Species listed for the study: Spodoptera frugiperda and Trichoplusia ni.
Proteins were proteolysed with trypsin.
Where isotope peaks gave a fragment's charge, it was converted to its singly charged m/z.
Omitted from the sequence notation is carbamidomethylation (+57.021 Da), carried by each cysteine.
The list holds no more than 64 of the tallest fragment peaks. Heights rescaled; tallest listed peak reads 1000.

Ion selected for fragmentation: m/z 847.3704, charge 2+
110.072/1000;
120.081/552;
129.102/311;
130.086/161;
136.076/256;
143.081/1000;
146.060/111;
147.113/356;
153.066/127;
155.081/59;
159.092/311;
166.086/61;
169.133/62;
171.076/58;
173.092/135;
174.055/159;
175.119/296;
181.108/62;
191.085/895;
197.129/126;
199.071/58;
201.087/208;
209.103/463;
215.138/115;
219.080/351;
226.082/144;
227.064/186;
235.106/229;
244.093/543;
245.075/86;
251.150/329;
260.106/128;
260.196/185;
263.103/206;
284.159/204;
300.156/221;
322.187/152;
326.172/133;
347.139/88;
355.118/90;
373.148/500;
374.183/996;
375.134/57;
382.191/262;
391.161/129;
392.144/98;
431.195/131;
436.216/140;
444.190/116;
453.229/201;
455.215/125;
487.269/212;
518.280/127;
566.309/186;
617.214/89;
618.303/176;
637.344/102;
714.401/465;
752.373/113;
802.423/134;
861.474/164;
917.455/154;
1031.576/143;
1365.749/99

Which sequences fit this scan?
SMQDEWDALMLHAF
Est. probability: 99%

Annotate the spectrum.
imm. H (110.07), imm. F (120.08), imm. W (159.09), y1 (166.09), a2 (191.09), b2 (219.08), int DAL (300.16), int LHA (322.19), b3 (347.14), int WDA (373.15), y3 (374.18), int MQD (375.13), int MLH (382.19), int DALM (431.20), int MLHA (453.23), y4 (487.27), y5 (618.30), y7 (802.42), y8 (917.46)

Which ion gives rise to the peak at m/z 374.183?
m/z: 374.183 | Ion: y3 | Description: the last 3 residues (HAF), charge 1+

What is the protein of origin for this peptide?
Pre-mRNA-processing factor 19 (LOC118267033, A0A2H1VX99, Spodoptera frugiperda), residues 77 to 90; the same sequence is also encoded elsewhere (other genes: 1).

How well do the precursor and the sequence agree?
The error is -0.8 ppm, given a calculated m/z of 847.3711.

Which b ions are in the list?
b2 and b3.